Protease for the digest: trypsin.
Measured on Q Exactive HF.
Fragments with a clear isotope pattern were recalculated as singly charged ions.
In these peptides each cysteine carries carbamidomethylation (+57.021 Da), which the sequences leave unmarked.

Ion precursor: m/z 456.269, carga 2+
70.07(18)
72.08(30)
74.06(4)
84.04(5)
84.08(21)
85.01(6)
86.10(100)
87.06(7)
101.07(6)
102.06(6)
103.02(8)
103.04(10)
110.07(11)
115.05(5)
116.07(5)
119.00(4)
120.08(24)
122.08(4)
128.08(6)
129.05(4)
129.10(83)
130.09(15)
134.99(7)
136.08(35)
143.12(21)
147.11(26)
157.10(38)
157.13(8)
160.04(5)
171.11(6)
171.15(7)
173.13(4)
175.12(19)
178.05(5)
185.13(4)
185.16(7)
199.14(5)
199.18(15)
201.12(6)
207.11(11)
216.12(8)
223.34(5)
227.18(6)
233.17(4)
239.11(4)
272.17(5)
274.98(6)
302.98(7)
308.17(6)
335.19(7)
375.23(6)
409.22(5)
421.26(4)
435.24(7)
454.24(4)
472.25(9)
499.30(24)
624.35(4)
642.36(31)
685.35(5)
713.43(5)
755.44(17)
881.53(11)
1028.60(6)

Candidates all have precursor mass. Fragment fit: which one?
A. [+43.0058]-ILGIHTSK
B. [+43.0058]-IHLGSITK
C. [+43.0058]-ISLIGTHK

A, that is, [+43.0058]-ILGIHTSK.

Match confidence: highly likely, 90%
Labelled peaks:
74.06 → imm T
84.08 → imm K-NH3
86.10 → imm L/I
110.07 → imm H
129.10 → a1
130.09 → y1-NH3
143.12 → internal LG-CO
147.11 → y1
157.10 → b1
171.11 → internal LG
239.11 → internal HT
308.17 → internal GIH
335.19 → y3
421.26 → internal LGIH
454.24 → y4-H2O
472.25 → y4
624.35 → y6-H2O
642.36 → y6
755.44 → y7